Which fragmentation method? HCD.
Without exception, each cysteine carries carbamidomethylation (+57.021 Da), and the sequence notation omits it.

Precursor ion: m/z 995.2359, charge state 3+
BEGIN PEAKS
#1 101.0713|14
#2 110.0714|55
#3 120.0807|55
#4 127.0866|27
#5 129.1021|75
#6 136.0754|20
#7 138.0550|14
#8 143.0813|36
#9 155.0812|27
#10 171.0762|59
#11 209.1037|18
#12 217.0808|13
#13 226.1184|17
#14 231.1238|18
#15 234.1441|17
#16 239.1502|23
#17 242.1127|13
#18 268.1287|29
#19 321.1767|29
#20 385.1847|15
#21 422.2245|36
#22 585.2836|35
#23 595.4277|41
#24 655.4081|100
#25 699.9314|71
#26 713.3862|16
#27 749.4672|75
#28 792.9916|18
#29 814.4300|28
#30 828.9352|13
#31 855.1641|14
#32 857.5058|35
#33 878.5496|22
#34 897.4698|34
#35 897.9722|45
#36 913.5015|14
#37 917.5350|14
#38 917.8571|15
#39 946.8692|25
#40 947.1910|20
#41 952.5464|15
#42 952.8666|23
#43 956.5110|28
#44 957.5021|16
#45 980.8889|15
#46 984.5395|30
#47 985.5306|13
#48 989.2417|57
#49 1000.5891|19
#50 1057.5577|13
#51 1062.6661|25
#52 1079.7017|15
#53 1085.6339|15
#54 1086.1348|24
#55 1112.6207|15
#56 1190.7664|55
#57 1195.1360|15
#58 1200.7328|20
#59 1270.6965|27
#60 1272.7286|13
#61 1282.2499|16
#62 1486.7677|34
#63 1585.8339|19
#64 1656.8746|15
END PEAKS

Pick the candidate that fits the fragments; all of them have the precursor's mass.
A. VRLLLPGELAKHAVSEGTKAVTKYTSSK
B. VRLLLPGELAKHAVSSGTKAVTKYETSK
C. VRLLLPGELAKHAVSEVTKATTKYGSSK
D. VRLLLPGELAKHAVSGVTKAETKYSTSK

(A)
Number of matched b and y ions: 26 for A, 14 for B, 17 for C and 19 for D.

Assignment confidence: very strong
Interpreted peaks:
110.0714 imm(H)
120.0807 b2-NH3++
127.0866 internal-PG-CO
129.1021 y1-H2O
136.0754 imm(Y)
155.0812 internal-PG
209.1037 internal-HA
217.0808 internal-SE
234.1441 y2
239.1502 b2-NH3
321.1767 y3
422.2245 y4
585.2836 y5
595.4277 b5
655.4081 b12-H2O++
699.9314 b13++
713.3862 y6
749.4672 b14++
792.9916 b15++
814.4300 y7
828.9352 y16++
857.5058 b16++
878.5496 b8
897.4698 y17++
897.9722 y17++ isotope
913.5015 y8
984.5395 y9
989.2417 prec-H2O+++
1000.5891 b19++
1062.6661 b10
1085.6339 b21++
1086.1348 b21++ isotope
1112.6207 y10
1190.7664 b11
1195.1360 y23++
1270.6965 y12
1272.7286 b24-H2O++
1486.7677 y14
1585.8339 y15
1656.8746 y16